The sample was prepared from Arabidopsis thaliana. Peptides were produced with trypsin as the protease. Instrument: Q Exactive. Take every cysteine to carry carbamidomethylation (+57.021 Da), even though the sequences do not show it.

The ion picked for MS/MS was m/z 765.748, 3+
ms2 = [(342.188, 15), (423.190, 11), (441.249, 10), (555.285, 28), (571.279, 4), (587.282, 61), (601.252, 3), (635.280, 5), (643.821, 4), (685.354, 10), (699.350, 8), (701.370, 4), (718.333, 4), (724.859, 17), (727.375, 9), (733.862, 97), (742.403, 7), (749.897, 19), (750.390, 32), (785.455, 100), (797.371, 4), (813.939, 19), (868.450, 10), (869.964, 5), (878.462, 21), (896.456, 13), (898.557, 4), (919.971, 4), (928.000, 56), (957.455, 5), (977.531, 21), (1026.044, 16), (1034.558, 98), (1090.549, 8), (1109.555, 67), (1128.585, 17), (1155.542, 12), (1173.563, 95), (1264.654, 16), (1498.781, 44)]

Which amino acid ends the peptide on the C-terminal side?
That is arginine (R).

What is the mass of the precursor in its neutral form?
That works out to 2294.222 Da: (m/z − 1.00728) × 3.

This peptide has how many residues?
Residues: 20.

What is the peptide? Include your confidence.
VQNVVEKPHNDHLPLLEASR (prob. 99%)

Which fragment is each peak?
441.249: b4+; 601.252: int(PHNDH); 699.350: b12++; 701.370: y12++; 749.897: y13++; 785.455: y7+; 813.939: y14++; 869.964: y15-NH3++; 878.462: y15++; 928.000: y16++; 977.531: y17++; 1026.044: y18-NH3++; 1034.558: y18++; 1128.585: b10-NH3+; 1264.654: y11+; 1498.781: y13+

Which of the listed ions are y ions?
y7, y11, y12, y13, y14, y15, y16, y17 and y18.

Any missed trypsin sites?
No.